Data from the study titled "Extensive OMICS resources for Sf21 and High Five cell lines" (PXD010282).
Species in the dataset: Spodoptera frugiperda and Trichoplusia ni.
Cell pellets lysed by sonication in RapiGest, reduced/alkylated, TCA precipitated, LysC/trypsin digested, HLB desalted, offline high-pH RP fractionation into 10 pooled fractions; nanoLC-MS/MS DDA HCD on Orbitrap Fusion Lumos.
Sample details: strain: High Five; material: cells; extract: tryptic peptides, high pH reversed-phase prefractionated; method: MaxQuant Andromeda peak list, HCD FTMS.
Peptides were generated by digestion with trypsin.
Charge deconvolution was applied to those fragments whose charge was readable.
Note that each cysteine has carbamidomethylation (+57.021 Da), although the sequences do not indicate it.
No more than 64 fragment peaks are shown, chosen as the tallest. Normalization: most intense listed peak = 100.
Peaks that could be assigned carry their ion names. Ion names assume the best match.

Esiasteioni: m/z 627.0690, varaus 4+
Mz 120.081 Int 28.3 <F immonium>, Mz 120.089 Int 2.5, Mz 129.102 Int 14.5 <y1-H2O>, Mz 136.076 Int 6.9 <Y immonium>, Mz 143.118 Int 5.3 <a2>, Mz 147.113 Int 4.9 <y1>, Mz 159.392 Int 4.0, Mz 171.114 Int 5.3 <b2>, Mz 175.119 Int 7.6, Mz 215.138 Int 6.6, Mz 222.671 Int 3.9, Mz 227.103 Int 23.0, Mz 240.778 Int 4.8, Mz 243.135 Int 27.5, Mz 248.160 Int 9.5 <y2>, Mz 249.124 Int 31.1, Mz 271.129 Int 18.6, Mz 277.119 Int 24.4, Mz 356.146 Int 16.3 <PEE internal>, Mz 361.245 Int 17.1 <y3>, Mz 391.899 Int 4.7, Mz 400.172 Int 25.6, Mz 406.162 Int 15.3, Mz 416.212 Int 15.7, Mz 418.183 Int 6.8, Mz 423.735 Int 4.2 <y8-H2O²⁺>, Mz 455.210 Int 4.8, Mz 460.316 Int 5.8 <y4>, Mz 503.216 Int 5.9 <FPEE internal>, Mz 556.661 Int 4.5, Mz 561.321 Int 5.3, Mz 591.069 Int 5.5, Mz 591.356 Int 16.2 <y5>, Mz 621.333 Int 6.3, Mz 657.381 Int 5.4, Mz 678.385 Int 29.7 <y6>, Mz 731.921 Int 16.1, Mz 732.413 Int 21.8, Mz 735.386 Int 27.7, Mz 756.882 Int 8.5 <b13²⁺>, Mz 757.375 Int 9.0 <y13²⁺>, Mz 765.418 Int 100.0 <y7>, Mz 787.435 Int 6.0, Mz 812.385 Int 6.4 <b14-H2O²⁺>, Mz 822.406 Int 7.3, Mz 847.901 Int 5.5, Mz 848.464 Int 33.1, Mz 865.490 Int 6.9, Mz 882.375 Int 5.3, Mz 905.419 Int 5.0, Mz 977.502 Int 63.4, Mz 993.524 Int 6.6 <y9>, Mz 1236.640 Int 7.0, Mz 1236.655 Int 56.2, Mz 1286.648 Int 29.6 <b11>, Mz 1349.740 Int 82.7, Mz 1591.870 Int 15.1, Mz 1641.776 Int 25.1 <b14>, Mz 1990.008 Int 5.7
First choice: VAYKGEDKTFFPEEVSSMVLTK
Reliability: 99%
Modified residues: none; Explained intensity: 36%; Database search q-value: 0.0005; Order not fixed by the main ion series: V1-A2, Y3-T9, P12-E13